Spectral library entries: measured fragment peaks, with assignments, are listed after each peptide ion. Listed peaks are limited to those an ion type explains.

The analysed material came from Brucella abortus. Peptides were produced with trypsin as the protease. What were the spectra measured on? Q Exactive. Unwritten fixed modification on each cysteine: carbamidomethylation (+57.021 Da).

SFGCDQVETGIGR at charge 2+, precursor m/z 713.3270
120.0818 18 immonium F
133.0434 7 immonium C(cam)
159.0766 15 int TG
175.1194 16 y(1)
207.1134 97 a(2)
218.0601 19 int GC
232.1407 52 y(2)
235.1078 30 b(2)
292.1298 9 b(3)
333.0895 16 int GCD
402.2425 31 y(4)
404.1260 5 int CDQ
503.2950 51 y(5)
614.3235 9 y(6)-H2O
632.3375 88 y(6)
731.4089 61 y(7)
842.4393 17 y(8)-NH3
859.4647 40 y(8)
974.4935 62 y(9)
1134.5212 18 y(10)
1191.5431 100 y(11)
Match probability: 99%

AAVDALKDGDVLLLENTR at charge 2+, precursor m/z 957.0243
175.1195 6 y(1)
286.1399 8 int AVD
357.1779 19 b(4)
390.2086 7 y(3)
400.2169 5 a(5)
410.1962 4 b(5)-H2O
428.2114 33 b(5)
513.3032 5 a(6)
519.2514 16 y(4)
541.2969 15 b(6)
632.3336 22 y(5)
686.8778 16 y(12)^2+
743.4146 8 y(13)^2+
745.4254 24 y(6)
778.9379 15 y(14)^2+
784.4203 16 b(8)
836.4468 14 y(15)^2+
858.5029 29 y(7)
885.9920 5 y(16)^2+
948.0128 8 precursor-H2O^2+
948.5154 13 precursor-NH3^2+
1072.5951 7 y(9)
1129.6174 59 y(10)
1244.6503 100 y(11)
1372.7426 72 y(12)
1485.8409 26 y(13)
1671.8795 13 y(15)
Match probability: 99%

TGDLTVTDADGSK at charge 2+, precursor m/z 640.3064
129.1023 4 y(1)-H2O
130.0864 5 y(1)-NH3
131.0819 5 a(2)
147.1126 10 y(1)
159.0771 22 b(2)
197.1281 4 int LT-H2O
215.1393 3 int LT
256.0927 4 b(3)-H2O
274.1041 100 b(3)
291.1667 27 y(3)
359.1923 12 a(4)
369.1758 3 b(4)-H2O
387.1885 7 b(4)
406.1922 10 y(4)
459.2252 4 y(5)-H2O
470.2225 11 b(5)-H2O
488.2329 3 b(5)
569.2919 3 b(6)-H2O
587.3011 15 b(6)
592.2545 15 y(6)
693.3060 64 y(7)
774.3538 4 y(8)-H2O
792.3795 55 y(8)
875.3997 4 y(9)-H2O
893.4155 89 y(9)
1006.4972 16 y(10)
1121.5183 9 y(11)
1178.5405 4 y(12)
Match probability: 99%